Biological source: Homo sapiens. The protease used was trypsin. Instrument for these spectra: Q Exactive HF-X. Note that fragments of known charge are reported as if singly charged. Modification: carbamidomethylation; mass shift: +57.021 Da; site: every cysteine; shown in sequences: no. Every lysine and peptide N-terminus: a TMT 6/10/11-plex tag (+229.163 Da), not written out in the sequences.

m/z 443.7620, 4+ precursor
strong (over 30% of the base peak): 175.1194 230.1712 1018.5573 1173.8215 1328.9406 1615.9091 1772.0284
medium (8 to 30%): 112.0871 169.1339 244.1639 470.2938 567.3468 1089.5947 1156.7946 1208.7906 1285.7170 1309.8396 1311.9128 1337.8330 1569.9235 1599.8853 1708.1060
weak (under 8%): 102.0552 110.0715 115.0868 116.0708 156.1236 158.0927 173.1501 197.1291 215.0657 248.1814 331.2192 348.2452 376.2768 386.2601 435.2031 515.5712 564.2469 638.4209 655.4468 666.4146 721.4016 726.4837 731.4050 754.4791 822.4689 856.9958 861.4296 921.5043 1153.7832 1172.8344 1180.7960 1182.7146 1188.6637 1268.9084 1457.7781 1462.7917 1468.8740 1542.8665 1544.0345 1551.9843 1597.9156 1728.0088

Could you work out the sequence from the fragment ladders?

The neutral mass is 1771.019 Da for the 4+ precursor at m/z 443.7620.

y ladder (C-terminus first), start = water + proton (19.018):
y1 175.1194: +156.1016 = R
y3 435.2031: +260.0837 = a gap (could be E + M, in either order)
y4 564.2469: +129.0438 = E
y5 921.5043: +357.2574 = K(+229.16)
y6 1018.5573: +97.0530 = P
y7 1089.5947: +71.0374 = A
y8 1188.6637: +99.0690 = V
y9 1285.7170: +97.0533 = P
How far from the last y ion to MH+? 486.31 = a gap (could be R + T, after taking off the terminal +229.16, in either order)

We read the b series from the N-terminus, starting from a proton (1.007):
b1 331.2192: +330.2119 = T with the terminal +229.16
b? 754.4791: +423.2599 = an unresolved gap
b? 1208.7906: +454.3115 = a gap (could be K(+229.16) + P, in either order)
b? 1337.8330: +129.0424 = E
b? 1468.8740: +131.0410 = M
b? 1597.9156: +129.0416 = E
Gap from the last b ion to MH+ - H2O: 156.10 = R

b 331.2192 plus y 1285.7170 differs from the neutral mass plus two protons by 156.10 = R

This spectrum was matched to TRPVAPKEMER, which has a computed mass of 1771.018 Da.

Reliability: 99%
Marked peaks: 102.0552: Imm-E | 112.0871: Imm-R-NH3 | 158.0927: y1-NH3 | 175.1194: y1 | 230.1712: whole tag | 244.1639: b2²⁺ | 331.2192: b1 | 435.2031: y3 | 470.2938: b2-NH3 | 564.2469: y4 | 567.3468: b3-NH3 | 666.4146: b4-NH3 | 726.4837: a5 | 754.4791: b5 | 921.5043: y5 | 1018.5573: y6 | 1089.5947: y7 | 1180.7960: a7 | 1188.6637: y8 | 1208.7906: b7 | 1285.7170: y9 | 1309.8396: a8 | 1337.8330: b8 | 1468.8740: b9 | 1569.9235: a10 | 1597.9156: b10 | 1772.0284: precursor